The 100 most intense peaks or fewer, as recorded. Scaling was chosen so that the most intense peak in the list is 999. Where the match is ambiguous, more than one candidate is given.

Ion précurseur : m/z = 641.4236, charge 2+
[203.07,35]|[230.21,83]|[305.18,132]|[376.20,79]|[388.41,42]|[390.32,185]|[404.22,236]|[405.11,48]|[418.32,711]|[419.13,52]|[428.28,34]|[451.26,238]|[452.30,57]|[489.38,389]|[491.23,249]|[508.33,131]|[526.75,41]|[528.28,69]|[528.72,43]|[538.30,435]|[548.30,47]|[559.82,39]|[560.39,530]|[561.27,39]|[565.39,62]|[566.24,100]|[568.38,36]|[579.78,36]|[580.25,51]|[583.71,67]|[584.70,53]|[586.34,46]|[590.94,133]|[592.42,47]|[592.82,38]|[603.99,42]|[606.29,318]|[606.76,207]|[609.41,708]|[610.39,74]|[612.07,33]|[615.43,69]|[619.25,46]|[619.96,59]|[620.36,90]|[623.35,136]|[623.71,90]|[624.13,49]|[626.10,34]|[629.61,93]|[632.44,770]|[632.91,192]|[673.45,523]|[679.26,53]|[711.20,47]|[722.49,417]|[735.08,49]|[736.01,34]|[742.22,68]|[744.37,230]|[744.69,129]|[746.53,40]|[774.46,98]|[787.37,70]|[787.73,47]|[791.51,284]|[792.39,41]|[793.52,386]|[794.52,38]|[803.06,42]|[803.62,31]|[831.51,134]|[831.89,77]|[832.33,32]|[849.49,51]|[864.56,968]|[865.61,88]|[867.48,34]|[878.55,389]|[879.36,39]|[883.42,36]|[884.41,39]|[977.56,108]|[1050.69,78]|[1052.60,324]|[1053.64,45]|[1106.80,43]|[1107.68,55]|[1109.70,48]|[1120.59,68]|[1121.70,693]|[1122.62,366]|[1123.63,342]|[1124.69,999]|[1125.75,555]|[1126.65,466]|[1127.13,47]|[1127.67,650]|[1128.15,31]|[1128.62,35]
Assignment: (tmtpro)-IAAIASK(tmtpro) [highly likely]
Error: +1.0 ppm
Intensity explained: 41%
Measured neutral mass: 1280.833 Da
Annotated peaks:
390.32	a1+
418.32	b1+
419.13	b1+ M+1
451.26	y1+
452.30	y1+ M+1
489.38	b2+
538.30	y2+
560.39	b3+
561.27	b3+ M+1
592.42	y3-NH3+
609.41	y3+
610.39	y3+ M+1
632.44	parent-H2O++
673.45	b4+
722.49	y4+
744.37	b5+
793.52	y5+
794.52	y5+ M+1
831.51	b6+
864.56	y6+
865.61	y6+ M+1

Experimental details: The sample comes from Streptomyces formicae. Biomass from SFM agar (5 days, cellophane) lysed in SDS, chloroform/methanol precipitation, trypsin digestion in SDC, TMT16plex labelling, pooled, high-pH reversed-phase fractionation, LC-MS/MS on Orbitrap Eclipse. Sample details: material: whole-cell biomass; medium: SFM agar; time: 5 days growth. Enzyme: trypsin. Instrument and fragmentation method: Orbitrap Eclipse, CID. Expect fragment mass errors of up to 0.5 m/z.